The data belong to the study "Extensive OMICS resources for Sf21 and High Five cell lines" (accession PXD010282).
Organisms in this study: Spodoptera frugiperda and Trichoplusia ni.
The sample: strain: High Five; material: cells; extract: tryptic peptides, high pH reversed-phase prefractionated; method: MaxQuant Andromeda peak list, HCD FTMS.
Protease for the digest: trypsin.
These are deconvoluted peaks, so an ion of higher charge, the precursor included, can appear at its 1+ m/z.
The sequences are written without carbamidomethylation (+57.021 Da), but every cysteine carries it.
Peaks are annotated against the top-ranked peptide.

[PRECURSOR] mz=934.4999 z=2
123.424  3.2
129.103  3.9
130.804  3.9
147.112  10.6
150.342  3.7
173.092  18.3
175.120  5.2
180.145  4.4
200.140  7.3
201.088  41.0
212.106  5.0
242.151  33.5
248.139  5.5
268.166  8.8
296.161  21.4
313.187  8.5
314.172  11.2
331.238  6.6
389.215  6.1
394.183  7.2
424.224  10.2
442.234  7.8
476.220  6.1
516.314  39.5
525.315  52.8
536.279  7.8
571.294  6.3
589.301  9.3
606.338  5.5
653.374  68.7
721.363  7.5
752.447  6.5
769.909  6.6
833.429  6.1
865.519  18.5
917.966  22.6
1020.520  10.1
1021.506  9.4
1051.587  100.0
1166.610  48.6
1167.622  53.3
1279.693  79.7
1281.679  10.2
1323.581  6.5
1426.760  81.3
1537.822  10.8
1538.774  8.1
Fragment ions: 1051.587 y10, 1426.760 y13, 1279.693 y12, 653.374 y6, 1167.622 y11+i, 1166.610 y11, 201.088 b2, 516.314 y5, 242.151 internal-IQ, 296.161 b3-18, 865.519 y8, 173.092 a2, 314.172 b3, 1537.822 y14-17, 147.112 y1, 424.224 b4-18, 589.301 b5, 313.187 internal-AIQ, 442.234 b4, 394.183 internal-HGQA, 331.238 y3, 752.447 y7, 571.294 b5-18, 129.103 y1-18
Call: EAIQFLN(deam)GEIVHGQAIK
ID confidence: 99%
Mods: deamidation on N7 | Monoisotopic mass: 1866.9840 Da | Intensity explained: 77% | Species: Trichoplusia ni | Measured neutral mass: 1866.985 Da | Residues whose order the peaks leave open: E1-A2, G8-E9, G13-Q14, A15-I16